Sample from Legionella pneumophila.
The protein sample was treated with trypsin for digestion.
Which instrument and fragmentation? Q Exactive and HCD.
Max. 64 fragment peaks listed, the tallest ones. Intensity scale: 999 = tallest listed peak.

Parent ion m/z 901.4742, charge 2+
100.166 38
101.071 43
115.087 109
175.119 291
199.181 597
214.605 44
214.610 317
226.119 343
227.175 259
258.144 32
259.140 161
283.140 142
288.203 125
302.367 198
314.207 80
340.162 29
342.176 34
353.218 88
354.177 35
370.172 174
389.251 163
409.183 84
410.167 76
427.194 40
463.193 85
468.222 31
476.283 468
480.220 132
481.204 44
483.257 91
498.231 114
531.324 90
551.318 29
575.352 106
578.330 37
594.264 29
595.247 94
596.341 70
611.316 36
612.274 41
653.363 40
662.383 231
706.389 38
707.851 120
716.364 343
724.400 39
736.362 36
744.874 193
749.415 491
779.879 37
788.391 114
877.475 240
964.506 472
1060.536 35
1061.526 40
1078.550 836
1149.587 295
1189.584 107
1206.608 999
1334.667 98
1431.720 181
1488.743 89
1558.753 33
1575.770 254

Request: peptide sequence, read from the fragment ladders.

Precursor at m/z 901.4742 and 2+, hence neutral mass 1800.934 Da.

The y series goes from the C-terminus, and its starting value is water plus a proton (19.018):
y1 175.119: +156.101 = R
y2 288.203: +113.084 = L/I
y3 389.251: +101.048 = T
y4 476.283: +87.032 = S
y5 575.352: +99.069 = V
y6 662.383: +87.031 = S
y7 749.415: +87.032 = S
y8 877.475: +128.060 = Q
y9 964.506: +87.031 = S
y10 1078.550: +114.044 = N
y11 1149.587: +71.037 = A
y12 1206.608: +57.021 = G
y13 1334.667: +128.059 = Q
y14 1431.720: +97.053 = P
y15 1488.743: +57.023 = G
y16 1575.770: +87.027 = S
How far from the last y ion to MH+? 226.17 = tentatively L/I + L/I

b-ion ladder, read starting at the N-terminus, from a single proton (1.007):
b2 227.175: +226.168 = tentatively L/I + L/I
b3 314.207: +87.032 = S
b(n) 596.341: +282.134 = an unassigned stretch
b(n) 653.363: +57.022 = G
b(n) 724.400: +71.037 = A

What the steps support is [gap 226.168]SGPQGANSQSSVSTLR; they leave the rest open. Read L as L or I.

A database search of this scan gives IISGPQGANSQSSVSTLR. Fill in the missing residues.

226.168 Da is II, whose residues add up to 226.168.
Calculated mass 1800.933 Da; observed 1800.934 Da.

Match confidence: firm, 99%
Peak identities: 175.12 y1; 288.20 y2; 389.25 y3; 476.28 y4; 575.35 y5; 662.38 y6; 749.42 y7; 877.48 y8; 964.51 y9; 1078.55 y10; 1149.59 y11; 1206.61 y12; 1334.67 y13; 1431.72 y14; 716.36 y14^2; 1488.74 y15; 744.87 y15^2; 1575.77 y16; 788.39 y16^2; 227.18 b2; 314.21 b3; 596.34 b6; 653.36 b7; 724.40 b8; 1060.54 y10-H2O; 1061.53 y10-NH3; 1189.58 y12-NH3; 707.85 y14-NH3^2; 736.36 y15-NH3^2; 1558.75 y16-NH3; 779.88 y16-NH3^2; 353.22 b4-H2O; 578.33 b6-H2O; 706.39 b8-H2O; 199.18 a2; 226.12 int. PQ; 258.14 int. ISG; 283.14 int. GPQ; 340.16 int. GPQG; 354.18 int. PQGA; 370.17 int. SGPQ; 468.22 int. PQGAN; 101.07 imm Q